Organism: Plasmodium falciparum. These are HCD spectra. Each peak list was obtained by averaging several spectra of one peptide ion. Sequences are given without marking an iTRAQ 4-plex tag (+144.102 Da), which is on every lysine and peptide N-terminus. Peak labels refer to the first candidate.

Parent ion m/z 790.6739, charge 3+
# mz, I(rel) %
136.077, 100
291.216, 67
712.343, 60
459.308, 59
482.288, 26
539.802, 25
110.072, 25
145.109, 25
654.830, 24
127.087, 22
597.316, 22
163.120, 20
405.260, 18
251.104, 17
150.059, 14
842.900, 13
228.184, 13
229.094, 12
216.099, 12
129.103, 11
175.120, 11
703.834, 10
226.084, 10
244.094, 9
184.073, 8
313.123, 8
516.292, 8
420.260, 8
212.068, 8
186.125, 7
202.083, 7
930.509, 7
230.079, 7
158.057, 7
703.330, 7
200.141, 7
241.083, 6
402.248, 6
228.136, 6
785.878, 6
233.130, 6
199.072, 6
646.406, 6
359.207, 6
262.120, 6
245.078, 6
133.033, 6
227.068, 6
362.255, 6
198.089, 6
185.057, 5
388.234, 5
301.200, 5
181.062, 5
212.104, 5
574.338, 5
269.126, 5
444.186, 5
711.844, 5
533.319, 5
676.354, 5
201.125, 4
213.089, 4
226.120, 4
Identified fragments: 150.059 is y1 +M, 313.123 is y2 +Y, 482.288 is b5^2, 539.802 is b6^2 +D, 597.316 is b7^2 +D, 654.830 is b8^2 +D, 712.343 is b9^2 +D, 785.878 is b10^2 +F, 842.900 is b11^2 +N, 703.834 is b9-NH3^2, 136.077 is immonium Y, 145.109 is whole tag
Candidate sequences:
* RKQFDDDDDFNEEDYM	very high
Mods: only the fixed ones; Order taken from the database: R1-D5, E12-D14